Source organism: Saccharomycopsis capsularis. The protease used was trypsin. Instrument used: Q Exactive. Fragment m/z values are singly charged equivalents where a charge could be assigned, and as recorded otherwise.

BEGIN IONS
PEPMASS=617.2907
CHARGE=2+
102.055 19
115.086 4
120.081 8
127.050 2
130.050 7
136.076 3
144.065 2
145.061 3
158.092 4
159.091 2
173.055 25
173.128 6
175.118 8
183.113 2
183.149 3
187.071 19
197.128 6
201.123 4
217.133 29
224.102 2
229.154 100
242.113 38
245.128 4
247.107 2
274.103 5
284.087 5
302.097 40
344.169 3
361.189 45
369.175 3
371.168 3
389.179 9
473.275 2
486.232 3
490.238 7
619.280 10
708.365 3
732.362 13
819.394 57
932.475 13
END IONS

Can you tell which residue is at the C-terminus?
R, that is, arginine.

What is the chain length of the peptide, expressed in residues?
Residues: 10.

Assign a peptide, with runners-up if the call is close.
DGEITLDEWR
Match confidence: near certain, 98%

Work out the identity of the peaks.
175.118 is y1 +R, 490.238 is y3 +EW, 819.394 is y6 +TLD, 932.475 is y7 +I, 173.055 is b2 +DG, 302.097 is b3 +E, 158.092 is y1-NH3, 344.169 is y2-NH3, 284.087 is b3-H2O, 145.061 is a2, 274.103 is a3, 102.055 is immonium E, 159.091 is immonium W

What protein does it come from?
Ssp120 protein (DASC09_042050, A0AAV5QPL9, Saccharomycopsis crataegensis), residues 126 to 135.

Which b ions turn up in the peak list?
b2 and b3.

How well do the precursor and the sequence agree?
The mass error is -0.4 ppm, as the calculated m/z is 617.2909.

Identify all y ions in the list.
y1, y3, y6 and y7.